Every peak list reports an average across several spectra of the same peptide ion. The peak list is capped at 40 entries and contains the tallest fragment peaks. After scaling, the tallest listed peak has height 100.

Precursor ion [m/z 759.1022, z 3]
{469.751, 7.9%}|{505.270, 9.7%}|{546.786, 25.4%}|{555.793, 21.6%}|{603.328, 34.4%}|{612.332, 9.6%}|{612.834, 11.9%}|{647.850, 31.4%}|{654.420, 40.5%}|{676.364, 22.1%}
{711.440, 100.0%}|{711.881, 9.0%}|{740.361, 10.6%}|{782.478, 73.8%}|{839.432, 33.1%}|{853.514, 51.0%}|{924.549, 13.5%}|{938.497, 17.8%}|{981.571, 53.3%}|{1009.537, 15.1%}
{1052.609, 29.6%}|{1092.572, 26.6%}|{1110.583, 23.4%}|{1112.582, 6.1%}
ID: WPVAQTGVVATIAGAAAGPVVALR - fairly high, 95%
PTMs: none | Chemical formula: C104H171N29O28 | Calculated monoisotopic mass: 2274.2848 Da | Intensity explained: 72% | Order taken from the database: W1-G7, P19-R24
Annotation: 711.440 y7+; 782.478 y8+; 981.571 y11+; 853.514 y9+; 654.420 y6+; 839.432 b8+; 1052.609 y12+; 1092.572 b11-H2O+; 1110.583 b11+; 938.497 b9+; 1009.537 b10+; 924.549 y10+; 740.361 b7+

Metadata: Derived from Zea mays. Dissociation method: CID.